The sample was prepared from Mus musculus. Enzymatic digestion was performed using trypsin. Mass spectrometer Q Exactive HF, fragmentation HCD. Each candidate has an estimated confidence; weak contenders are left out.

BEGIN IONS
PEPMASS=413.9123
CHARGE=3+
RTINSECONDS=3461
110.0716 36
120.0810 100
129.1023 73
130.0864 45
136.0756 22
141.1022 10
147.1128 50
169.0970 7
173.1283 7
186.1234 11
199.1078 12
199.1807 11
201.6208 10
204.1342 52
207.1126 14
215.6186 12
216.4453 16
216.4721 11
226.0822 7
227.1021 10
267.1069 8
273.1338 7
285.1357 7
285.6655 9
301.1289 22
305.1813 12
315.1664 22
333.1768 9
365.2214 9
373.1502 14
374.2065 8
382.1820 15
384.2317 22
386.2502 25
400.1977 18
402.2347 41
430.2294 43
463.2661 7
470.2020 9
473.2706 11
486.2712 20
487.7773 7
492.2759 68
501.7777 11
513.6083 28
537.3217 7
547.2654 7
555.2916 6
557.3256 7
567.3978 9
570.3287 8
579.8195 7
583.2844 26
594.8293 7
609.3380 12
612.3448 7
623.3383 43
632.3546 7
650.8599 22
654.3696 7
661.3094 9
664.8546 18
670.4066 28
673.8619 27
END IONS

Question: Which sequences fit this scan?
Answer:
- LLRLACPAPTGK [secure, 99%]

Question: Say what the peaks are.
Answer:
147.1128: y1
204.1342: y2
305.1813: y3
402.2347: y4
201.6208: y4^2
473.2706: y5
570.3287: y6
285.6655: y6^2
567.3978: b5
670.4066: b6
384.2317: b7^2
129.1023: y1-18
130.0864: y1-17
186.1234: y2-18
199.1807: a2
Likely also present: VYHFNFPEGK [z=3] - y3 333.1768, b3 400.1977, y4 430.2294, b4 547.2654, b5 661.3094